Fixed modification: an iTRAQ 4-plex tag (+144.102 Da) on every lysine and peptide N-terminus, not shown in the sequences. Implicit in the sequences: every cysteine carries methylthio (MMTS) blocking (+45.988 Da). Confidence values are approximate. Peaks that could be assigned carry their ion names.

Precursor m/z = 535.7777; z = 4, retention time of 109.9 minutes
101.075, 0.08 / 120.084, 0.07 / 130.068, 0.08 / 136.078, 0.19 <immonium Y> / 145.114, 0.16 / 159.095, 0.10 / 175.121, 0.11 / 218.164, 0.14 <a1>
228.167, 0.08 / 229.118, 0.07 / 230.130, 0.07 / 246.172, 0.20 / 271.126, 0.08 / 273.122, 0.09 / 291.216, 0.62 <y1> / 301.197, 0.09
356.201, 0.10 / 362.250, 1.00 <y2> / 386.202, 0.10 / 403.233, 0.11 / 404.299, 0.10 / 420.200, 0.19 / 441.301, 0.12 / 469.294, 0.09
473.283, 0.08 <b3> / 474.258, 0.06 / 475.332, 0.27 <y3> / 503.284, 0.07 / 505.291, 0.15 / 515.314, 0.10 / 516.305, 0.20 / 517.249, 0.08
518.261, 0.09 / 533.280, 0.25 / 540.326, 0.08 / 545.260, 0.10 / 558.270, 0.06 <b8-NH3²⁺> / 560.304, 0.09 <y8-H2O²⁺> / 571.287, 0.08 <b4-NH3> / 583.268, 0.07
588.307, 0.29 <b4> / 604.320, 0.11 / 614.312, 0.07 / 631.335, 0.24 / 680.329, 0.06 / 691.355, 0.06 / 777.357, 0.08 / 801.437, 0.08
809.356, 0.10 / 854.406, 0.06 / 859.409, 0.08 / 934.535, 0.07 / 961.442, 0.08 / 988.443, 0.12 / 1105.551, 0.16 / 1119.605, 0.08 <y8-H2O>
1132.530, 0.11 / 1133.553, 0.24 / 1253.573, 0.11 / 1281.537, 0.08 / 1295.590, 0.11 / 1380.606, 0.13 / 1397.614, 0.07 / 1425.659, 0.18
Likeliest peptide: TLNDMRQEYEQLIAK
Reliability: 0.90
Other possibilities: n/a
Precursor mass error: -19.6 ppm
Bond coverage: 5 of 14
Source protein: Keratin, type I cytoskeletal 9 (KRT9, P35527)
Residues: 322-336
Species: Homo sapiens
Residues whose order the peaks leave open: T1-N3, M5-L12

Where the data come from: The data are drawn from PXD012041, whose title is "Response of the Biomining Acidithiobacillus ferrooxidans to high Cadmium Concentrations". Sampled organism(s): Acidithiobacillus ferrooxidans ATCC 53993. The sample: strain: ATCC 53993; material: cells; itraq mix: control (114), adapted to 100 mM CdSO4 (115), 60 min shock in 75 mM CdSO4 (116). Protein digestion was performed with trypsin. Recorded on TripleTOF 5600.